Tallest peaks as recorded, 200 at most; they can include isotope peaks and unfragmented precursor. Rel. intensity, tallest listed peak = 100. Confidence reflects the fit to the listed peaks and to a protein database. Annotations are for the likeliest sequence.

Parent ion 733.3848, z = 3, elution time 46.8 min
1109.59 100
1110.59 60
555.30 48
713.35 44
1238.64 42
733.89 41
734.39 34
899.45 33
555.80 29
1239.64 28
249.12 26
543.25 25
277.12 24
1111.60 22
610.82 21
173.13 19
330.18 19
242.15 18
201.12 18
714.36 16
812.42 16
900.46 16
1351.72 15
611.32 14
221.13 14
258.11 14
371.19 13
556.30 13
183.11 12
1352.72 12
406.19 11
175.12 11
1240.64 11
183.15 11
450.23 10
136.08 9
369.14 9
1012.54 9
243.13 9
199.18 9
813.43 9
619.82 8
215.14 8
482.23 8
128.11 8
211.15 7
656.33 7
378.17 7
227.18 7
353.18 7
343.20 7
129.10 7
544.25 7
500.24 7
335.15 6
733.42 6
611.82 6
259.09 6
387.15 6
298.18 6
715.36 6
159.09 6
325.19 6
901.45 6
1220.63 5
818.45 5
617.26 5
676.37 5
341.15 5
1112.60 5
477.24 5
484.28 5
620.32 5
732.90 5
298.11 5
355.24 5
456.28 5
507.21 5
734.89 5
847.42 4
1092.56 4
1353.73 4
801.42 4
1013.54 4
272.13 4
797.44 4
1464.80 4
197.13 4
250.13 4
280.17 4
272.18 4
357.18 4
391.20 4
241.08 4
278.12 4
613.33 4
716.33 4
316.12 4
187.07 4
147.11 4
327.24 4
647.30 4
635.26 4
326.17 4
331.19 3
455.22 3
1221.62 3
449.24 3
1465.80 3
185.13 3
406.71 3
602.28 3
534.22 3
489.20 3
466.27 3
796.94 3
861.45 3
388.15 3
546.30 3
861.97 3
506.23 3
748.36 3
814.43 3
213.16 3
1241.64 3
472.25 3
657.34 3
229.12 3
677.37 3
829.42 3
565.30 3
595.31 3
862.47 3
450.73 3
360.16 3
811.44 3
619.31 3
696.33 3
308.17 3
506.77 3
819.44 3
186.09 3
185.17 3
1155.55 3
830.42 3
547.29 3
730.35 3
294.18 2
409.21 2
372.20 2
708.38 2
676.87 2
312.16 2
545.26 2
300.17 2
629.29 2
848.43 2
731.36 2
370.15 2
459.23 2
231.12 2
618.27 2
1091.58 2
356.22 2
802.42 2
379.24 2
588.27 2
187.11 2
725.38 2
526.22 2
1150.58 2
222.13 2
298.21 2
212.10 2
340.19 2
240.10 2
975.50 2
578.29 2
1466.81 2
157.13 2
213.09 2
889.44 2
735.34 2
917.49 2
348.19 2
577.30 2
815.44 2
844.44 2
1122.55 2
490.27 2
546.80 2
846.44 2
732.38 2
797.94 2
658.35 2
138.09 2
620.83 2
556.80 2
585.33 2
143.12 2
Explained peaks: 175.12 = y1 | 335.15 = y2 | 406.19 = y3 | 543.25 = y4 | 272.13 = y4++ | 656.33 = y5 | 713.35 = y6 | 357.18 = y6++ | 812.42 = y7 | 406.71 = y7++ | 899.45 = y8 | 450.23 = y8++ | 1012.54 = y9 | 506.77 = y9++ | 1109.59 = y10 | 555.30 = y10++ | 1238.64 = y11 | 619.82 = y11++ | 1351.72 = y12 | 676.37 = y12++ | 1464.80 = y13 | 796.94 = y15++ | 861.45 = y16++ | 201.12 = b2 | 348.19 = b3 | 477.24 = b4 | 847.42 = b8 | 526.22 = y4-NH3 | 696.33 = y6-NH3 | 1091.58 = y10-H2O | 1092.56 = y10-NH3 | 546.30 = y10-H2O++ | 1220.63 = y11-H2O | 610.82 = y11-H2O++ | 183.11 = b2-H2O | 330.18 = b3-H2O | 459.23 = b4-H2O | 588.27 = b5-H2O | 716.33 = b7-H2O | 173.13 = a2 | 449.24 = a4 | 157.13 = internal-AL-CO | 183.15 = internal-PL-CO | 185.13 = internal-AL | 187.07 = internal-EG | 187.11 = internal-SV | 199.18 = internal-LI-CO | 211.15 = internal-PL | 215.14 = internal-IE-CO | 221.13 = internal-TF-CO | 227.18 = internal-LI | 231.12 = internal-TF-H2O | 240.10 = internal-EGA-H2O | 241.08 = internal-EE-H2O | 242.15 = internal-GAL | 243.13 = internal-IE | 249.12 = internal-TF | 258.11 = internal-EGA | 259.09 = internal-EE | 277.12 = internal-FE | 280.17 = internal-PLS-H2O | 298.11 = internal-EEG-H2O | 298.18 = internal-PLS | 298.21 = internal-ALI | 308.17 = internal-GIH | 316.12 = internal-EEG | 340.19 = internal-IEP | 355.24 = internal-GALI | 356.22 = internal-LIE | 360.16 = internal-TFE-H2O | 371.19 = internal-EGAL | 378.17 = internal-TFE | 387.15 = internal-EEGA | 507.21 = internal-TFEE | 222.13 = internal-TF-CO isotope | 250.13 = internal-TF isotope | 278.12 = internal-FE isotope | 331.19 = b3-H2O isotope | 372.20 = internal-EGAL isotope | 388.15 = internal-EEGA isotope | 544.25 = y4 isotope | 545.26 = y4 2nd isotope | 546.80 = y10-H2O++ isotope | 547.29 = y10-H2O++ 2nd isotope | 555.80 = y10++ isotope | 556.30 = y10++ 2nd isotope | 556.80 = y10++ 3rd isotope | 611.32 = y11-H2O++ isotope | 611.82 = y11-H2O++ 2nd isotope | 620.32 = y11++ isotope | 620.83 = y11++ 2nd isotope | 657.34 = y5 isotope | 658.35 = y5 2nd isotope | 676.87 = y12++ isotope | 677.37 = y12++ 2nd isotope | 714.36 = y6 isotope | 715.36 = y6 2nd isotope | 797.44 = y15++ isotope | 797.94 = y15++ 2nd isotope | 813.43 = y7 isotope | 814.43 = y7 2nd isotope | 848.43 = b8 isotope | 900.46 = y8 isotope | 901.45 = y8 2nd isotope | 1013.54 = y9 isotope | 1110.59 = y10 isotope | 1111.60 = y10 2nd isotope | 1112.60 = y10 3rd isotope | 1221.62 = y11-H2O isotope | 1239.64 = y11 isotope | 1240.64 = y11 2nd isotope | 1241.64 = y11 3rd isotope | 1352.72 = y12 isotope | 1353.73 = y12 2nd isotope | 1465.80 = y13 isotope | 1466.81 = y13 2nd isotope
Peptide candidates:
* VTFEEGALIEPLSVGIHAC[+57.0215]R (confidence 99%)
Calculated monoisotopic mass: 2197.1201 Da
Error: +5.7 ppm
Intensity explained: 76%
Bonds covered: 17 of 19
Specificity: one end was not made by the enzyme
Residues whose order the peaks leave open: V1-T2, G6-A7

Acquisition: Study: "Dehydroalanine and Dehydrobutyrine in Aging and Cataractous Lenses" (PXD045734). Species: Homo sapiens. Experimental condition: material: lens fiber cells; extract: urea-insoluble fraction; lens region: inner nucleus. Digest: trypsin. MS/MS on Q Exactive, fragmentation by HCD.